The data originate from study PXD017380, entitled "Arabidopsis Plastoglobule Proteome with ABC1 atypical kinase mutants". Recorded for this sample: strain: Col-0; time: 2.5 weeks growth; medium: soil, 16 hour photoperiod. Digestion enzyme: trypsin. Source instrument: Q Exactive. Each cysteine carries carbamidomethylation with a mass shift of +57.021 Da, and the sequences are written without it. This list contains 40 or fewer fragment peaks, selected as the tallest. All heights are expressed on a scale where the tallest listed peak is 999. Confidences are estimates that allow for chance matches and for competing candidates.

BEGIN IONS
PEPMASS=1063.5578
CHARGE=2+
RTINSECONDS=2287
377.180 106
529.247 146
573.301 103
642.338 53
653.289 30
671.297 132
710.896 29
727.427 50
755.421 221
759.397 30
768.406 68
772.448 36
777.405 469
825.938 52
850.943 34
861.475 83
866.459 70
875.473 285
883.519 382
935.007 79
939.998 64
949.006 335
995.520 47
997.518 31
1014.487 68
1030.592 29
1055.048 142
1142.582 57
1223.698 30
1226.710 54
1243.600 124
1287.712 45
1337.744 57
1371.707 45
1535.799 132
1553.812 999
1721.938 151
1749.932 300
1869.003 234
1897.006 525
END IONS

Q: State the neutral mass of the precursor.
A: In daltons, 2125.101, from (m/z − 1.00728) × 2.

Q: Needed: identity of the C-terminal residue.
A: N, asparagine.

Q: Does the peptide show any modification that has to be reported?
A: The answer is no.

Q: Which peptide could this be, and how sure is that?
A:
1. RWADIIKPGSVNTDPVFPN [99%]

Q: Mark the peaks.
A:
y_3	377.180
b_4	529.247
y_5	573.301
b_5	642.338
y_6-NH3	671.297
b_13-H2O^2	710.896
a_6	727.427
b_6	755.421
b_14-H2O^2	768.406
b_14^2	777.405
b_15^2	825.938
b_16-H2O^2	866.459
b_16^2	875.473
b_7	883.519
b_17-H2O^2	939.998
b_17^2	949.006
b_18^2	997.518
p-NH3^2	1055.048
b_11	1223.698
y_12	1243.600
b_12	1337.744
y_13	1371.707
b_14-H2O	1535.799
b_14	1553.812
a_16	1721.938
b_16	1749.932
a_17	1869.003
b_17	1897.006

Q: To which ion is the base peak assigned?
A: What appears at m/z 1553.812 is b_14, namely the first 14 residues (RWADIIKPGSVNTD), charge 1+.